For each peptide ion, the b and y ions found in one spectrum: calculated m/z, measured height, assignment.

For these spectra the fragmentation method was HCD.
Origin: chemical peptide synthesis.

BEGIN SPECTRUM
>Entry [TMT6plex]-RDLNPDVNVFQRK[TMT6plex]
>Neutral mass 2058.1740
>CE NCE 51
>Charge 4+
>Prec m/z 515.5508
<193.639, 12> b1++; <251.153, 37> b2++; <307.695, 4> b3++; <330.721, 1> y3++; <364.716, 26> b4++; <376.276, 28> y1
<386.271, 6> b1; <404.256, 2> y4++; <413.243, 9> b5++; <453.790, 3> y5++; <470.756, 100> b6++; <501.298, 7> b2
<510.811, 6> y6++; <520.290, 7> b7++; <532.377, 1> y2; <560.345, 11> y7++; <577.312, 18> b8++; <614.382, 5> b3
<617.859, 6> y8++; <666.385, 6> y9++; <728.425, 8> b4; <807.504, 2> y4; <940.505, 6> b6; <1153.616, 1> b8
END SPECTRUM

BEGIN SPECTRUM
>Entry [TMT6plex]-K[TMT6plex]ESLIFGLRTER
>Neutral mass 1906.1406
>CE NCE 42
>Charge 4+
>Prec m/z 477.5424
<175.119, 100> y1; <294.218, 6> b1++; <304.162, 3> y2; <358.739, 17> b2++; <402.255, 42> b3++; <405.209, 11> y3
<439.746, 6> y7++; <458.797, 42> b4++; <496.288, 3> y8++; <515.339, 17> b5++; <578.350, 3> b11+++; <588.873, 3> b6++
<596.346, 6> y10++; <617.384, 6> b7++
END SPECTRUM

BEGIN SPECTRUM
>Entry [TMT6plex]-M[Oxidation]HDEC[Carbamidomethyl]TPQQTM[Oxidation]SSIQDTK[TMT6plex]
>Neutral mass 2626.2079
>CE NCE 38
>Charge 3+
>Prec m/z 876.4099
<239.165, 2> y2++; <257.636, 2> b2++; <315.149, 11> b3++; <360.708, 2> y4++; <376.276, 33> y1; <377.206, 7> b1
<379.671, 26> b4++; <459.686, 15> b5++; <477.323, 100> y2; <510.210, 12> b6++; <514.265, 8> b2; <592.350, 59> y3
<622.766, 15> b8++; <629.291, 18> b3; <686.795, 9> b9++; <720.409, 81> y4; <737.319, 4> b10++; <758.334, 16> b4
<804.909, 4> y12++; <833.493, 29> y5; <854.352, 19> b12++; <918.365, 18> b5; <920.525, 31> y6; <1007.557, 35> y7
<1019.412, 42> b6; <1154.592, 6> y8; <1244.524, 8> b8; <1255.640, 5> y9; <1372.582, 4> b9; <1383.699, 2> y10
END SPECTRUM

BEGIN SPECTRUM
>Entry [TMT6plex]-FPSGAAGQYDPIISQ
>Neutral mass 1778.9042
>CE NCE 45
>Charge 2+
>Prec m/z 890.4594
<147.076, 50> y1; <234.108, 49> y2; <347.193, 2> y3; <377.239, 100> b1; <474.291, 6> b2; <561.323, 13> b3
<618.345, 49> b4; <689.382, 86> b5; <760.419, 32> b6; <817.441, 23> b7; <945.499, 21> b8; <1108.562, 3> b9
<1223.589, 12> b10
END SPECTRUM

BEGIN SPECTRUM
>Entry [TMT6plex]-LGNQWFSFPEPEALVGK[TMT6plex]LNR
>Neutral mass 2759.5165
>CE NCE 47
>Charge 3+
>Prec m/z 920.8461
<175.119, 22> y1; <289.162, 6> y2; <343.254, 41> b1; <400.276, 29> b2; <402.246, 6> y3; <408.766, 2> y5++
<458.301, 2> y6++; <514.319, 53> b3; <514.843, 1> y7++; <550.361, 4> y8++; <642.377, 100> b4; <663.409, 7> y10++
<759.504, 3> y4; <816.525, 8> y5; <828.457, 27> b5; <915.594, 5> y6; <975.525, 11> b6; <1062.557, 7> b7
<1099.715, 7> y8; <1209.625, 1> b8; <1228.757, 2> y9; <1325.810, 10> y10; <1551.906, 2> y12
END SPECTRUM

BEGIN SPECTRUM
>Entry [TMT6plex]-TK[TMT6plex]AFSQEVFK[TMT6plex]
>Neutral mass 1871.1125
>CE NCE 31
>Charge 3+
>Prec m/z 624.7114
<331.218, 4> b1; <344.742, 7> b2++; <376.276, 24> y1; <380.260, 10> b3++; <453.794, 25> b4++; <497.310, 23> b5++
<523.344, 47> y2; <561.340, 27> b6++; <592.829, 2> y8++; <622.413, 30> y3; <625.861, 100> b7++; <675.395, 34> b8++
<688.476, 2> b2; <748.929, 10> b9++; <751.455, 20> y4; <759.513, 3> b3; <771.458, 3> y9++; <879.514, 9> y5
<906.581, 4> b4; <966.546, 15> y6; <993.613, 3> b5; <1113.614, 4> y7; <1184.651, 3> y8; <1250.714, 6> b7
<1349.783, 2> b8
END SPECTRUM

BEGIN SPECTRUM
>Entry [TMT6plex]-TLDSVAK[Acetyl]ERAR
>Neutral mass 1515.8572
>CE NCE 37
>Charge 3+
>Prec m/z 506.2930
<175.119, 20> y1; <201.632, 15> y3++; <246.156, 5> y2; <266.154, 2> y4++; <331.218, 6> b1; <351.206, 2> y5++
<386.725, 6> y6++; <402.257, 4> y3; <436.259, 3> y7++; <444.302, 6> b2; <479.775, 100> y8++; <531.300, 5> y4
<537.289, 5> y9++; <559.329, 51> b3; <593.831, 12> y10++; <636.361, 14> b9++; <646.361, 50> b4; <671.880, 16> b10++
<701.405, 5> y5; <745.429, 15> b5; <772.442, 8> y6; <816.466, 8> b6; <986.572, 2> b7; <1115.615, 3> b8
END SPECTRUM